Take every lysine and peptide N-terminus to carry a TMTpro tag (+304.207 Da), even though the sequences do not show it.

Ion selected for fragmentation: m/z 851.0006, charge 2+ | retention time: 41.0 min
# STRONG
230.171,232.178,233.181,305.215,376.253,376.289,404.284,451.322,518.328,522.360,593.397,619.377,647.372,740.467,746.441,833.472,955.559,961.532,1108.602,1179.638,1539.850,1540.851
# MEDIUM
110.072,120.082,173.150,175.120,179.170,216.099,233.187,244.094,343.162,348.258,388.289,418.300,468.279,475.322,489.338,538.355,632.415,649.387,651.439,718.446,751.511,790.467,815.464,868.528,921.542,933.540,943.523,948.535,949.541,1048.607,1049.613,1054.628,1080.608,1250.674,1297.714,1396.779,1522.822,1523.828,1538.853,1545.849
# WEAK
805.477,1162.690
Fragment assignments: 120.08 immonium F; 216.10 int(SQ); 244.09 int(NE); 305.22 intact tag; 343.16 int(NEV); 376.29 a1; 404.28 b1; 451.32 y1; 518.33 b2; 522.36 y2; 593.40 y3; 619.38 a3; 647.37 b3; 718.45 a4; 740.47 y4; 746.44 b4; 805.48 a5; 815.46 b5-H2O; 833.47 b5; 868.53 y5; 933.54 a6; 943.52 b6-H2O; 955.56 y6; 961.53 b6; 1054.63 y7; 1080.61 a7; 1108.60 b7; 1179.64 b8; 1250.67 b9; 1297.71 y9
Sequences that fit:
* VNEVSQFAAK (confident)
Molecular formula: C64[13C]14H127N15[15N]4O22
Monoisotopic mass: 1699.9754 Da
Precursor error: +6.6 ppm
Matched intensity: 69%
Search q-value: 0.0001
Organism: Mus musculus
Precursor neutral mass: 1699.987 Da

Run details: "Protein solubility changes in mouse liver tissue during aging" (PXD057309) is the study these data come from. organism=Mus musculus. Liver fractions run on short gels, in-gel trypsin digestion, TMT 18-plex labelling, pooled, basic pH reverse-phase offline fractionation, nano C18 acidic LC-MS/MS (90 min) in data-dependent HCD mode. Experimental condition: run type: fraction series; material: liver; fraction: 48. The protein sample was treated with trypsin for digestion. How were the spectra acquired? On Orbitrap Exploris 480, using HCD.